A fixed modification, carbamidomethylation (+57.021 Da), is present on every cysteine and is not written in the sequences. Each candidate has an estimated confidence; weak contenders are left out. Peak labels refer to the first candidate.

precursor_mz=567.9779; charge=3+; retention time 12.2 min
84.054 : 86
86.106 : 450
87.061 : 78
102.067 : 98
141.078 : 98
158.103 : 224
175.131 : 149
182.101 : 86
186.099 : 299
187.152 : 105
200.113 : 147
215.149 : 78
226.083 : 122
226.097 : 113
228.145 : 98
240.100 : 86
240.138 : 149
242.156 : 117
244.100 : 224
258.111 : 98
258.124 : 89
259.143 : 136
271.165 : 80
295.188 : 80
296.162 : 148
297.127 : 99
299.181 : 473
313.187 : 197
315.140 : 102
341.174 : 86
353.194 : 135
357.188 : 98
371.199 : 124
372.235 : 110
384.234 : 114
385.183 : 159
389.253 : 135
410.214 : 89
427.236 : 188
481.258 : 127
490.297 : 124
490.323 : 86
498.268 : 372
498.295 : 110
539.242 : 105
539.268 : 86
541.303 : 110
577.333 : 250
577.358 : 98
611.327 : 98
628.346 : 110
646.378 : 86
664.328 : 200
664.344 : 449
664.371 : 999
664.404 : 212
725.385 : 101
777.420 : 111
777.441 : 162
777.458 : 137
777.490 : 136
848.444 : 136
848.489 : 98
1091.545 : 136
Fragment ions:
259.143  y2-NH3
299.181  b3
313.187  internal AIQ
372.235  y3-NH3
389.253  y3
410.214  b4-NH3
427.236  b4
481.258  b5-NH3
490.297  y4
498.268  b5
577.333  y5
646.378  y6-H2O
664.371  y6
725.385  b7
777.441  y7
848.489  y8
1091.545  y10
Putative peptide: NAIQAINEAISSTLTR
Probability correct: 99%
Also possible: none
Modifications: none
Elemental formula: C71H124N22O26
Precursor error: +3.6 ppm
Cleavages seen: 11 of 15
Protein's organism: Helicobacter pylori
Neutral mass: 1700.912 Da
Order not fixed by the main ion series: N1-I3, L14-R16

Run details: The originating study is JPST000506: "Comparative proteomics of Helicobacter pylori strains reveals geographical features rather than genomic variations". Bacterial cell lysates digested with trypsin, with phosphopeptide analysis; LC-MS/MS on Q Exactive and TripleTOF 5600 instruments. Recorded for this sample: organism: Helicobacter pylori. Protein digestion was performed with trypsin.